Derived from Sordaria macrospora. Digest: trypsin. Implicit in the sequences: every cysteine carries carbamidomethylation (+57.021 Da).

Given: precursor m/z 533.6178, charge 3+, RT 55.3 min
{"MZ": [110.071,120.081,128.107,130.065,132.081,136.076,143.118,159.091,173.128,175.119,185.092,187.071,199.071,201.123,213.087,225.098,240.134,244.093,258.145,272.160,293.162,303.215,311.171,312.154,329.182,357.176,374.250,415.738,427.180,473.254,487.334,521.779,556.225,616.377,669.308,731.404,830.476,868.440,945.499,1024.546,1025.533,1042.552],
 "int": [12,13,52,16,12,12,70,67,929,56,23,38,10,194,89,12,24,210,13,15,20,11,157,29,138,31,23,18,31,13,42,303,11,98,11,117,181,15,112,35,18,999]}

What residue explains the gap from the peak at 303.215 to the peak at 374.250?
The step is 71.035; alanine (A) has residue mass 71.037 and matches it.

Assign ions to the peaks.
y1 +R 175.119
y2 +K 303.215
y3 +A 374.250
y4 +L 487.334
y5 +E 616.377
y6 +D 731.404
y7 +V 830.476
y7^2+ 415.738
y8 +D 945.499
y8^2+ 473.254
y9 +P 1042.552
y9^2+ 521.779
b2 +SI 201.123
b3 +A 272.160
b9 868.440
y9-18 1024.546
y9-17 1025.533
a2 173.128
int PD-28 185.092
int AD 187.071
int PD 213.087
int ADG 244.093
int PDV 312.154
int IADG 357.176
int PDVD 427.180
int PDVDE 556.225
int PDVDEL 669.308

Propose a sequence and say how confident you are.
{"SIADGIPDVDELAKR": "99%"}

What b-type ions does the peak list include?
b2, b3 and b9.